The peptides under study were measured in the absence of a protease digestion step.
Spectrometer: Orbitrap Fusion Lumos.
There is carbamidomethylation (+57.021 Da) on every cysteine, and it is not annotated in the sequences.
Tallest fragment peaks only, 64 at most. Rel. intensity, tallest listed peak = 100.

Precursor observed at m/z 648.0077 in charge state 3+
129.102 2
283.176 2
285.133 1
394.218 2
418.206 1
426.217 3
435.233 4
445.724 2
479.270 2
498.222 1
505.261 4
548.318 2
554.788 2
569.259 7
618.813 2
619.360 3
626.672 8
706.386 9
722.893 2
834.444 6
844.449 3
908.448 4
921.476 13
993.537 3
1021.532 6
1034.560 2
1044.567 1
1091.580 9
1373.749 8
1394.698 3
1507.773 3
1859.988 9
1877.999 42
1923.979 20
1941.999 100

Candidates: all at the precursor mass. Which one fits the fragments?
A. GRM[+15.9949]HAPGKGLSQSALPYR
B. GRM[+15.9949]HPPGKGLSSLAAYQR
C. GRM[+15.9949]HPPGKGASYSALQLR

(A)

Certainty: 0.99
Fragment ions: 283.176 = int(PGK) | 285.133 = b5++ | 418.206 = y3-NH3 | 426.217 = b8++ | 435.233 = y3 | 445.724 = b9-H2O++ | 498.222 = b4 | 505.261 = b5-CH4SO | 548.318 = y4 | 554.788 = b11++ | 569.259 = b5 | 618.813 = b12++ | 619.360 = y5 | 626.672 = p-CH4SO+++ | 706.386 = y6 | 722.893 = y14++ | 834.444 = y7 | 844.449 = b9-CH4SO | 908.448 = b9 | 921.476 = y8 | 993.537 = a10 | 1021.532 = b10 | 1034.560 = y9 | 1044.567 = b11-CH4SO | 1091.580 = y10 | 1373.749 = y13 | 1394.698 = b14 | 1507.773 = b15 | 1941.999 = p